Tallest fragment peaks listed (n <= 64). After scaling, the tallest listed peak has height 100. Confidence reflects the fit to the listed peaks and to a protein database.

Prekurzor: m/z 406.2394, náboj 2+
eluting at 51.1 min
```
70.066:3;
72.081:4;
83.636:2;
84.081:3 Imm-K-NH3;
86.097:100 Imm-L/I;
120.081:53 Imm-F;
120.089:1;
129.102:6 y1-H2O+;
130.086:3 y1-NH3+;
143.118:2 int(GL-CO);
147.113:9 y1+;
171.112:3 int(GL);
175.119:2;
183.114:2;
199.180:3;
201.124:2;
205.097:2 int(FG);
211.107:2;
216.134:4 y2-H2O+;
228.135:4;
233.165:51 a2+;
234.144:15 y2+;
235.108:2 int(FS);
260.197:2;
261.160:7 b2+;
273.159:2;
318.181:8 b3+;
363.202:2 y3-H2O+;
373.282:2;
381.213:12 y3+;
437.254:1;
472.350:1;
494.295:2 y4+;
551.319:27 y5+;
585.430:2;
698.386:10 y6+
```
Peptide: LFGLFSK (confidence 50%); LFGIFSK (confidence 50%)
The sequence fits with Ile and with Leu.
Neutral mass: 810.464 Da

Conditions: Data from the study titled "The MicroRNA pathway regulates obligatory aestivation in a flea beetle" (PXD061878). The sample under study is from Psylliodes chrysocephalus. The digestion used trypsin. The fragmentation method was HCD, and the measurements were made on Q Exactive.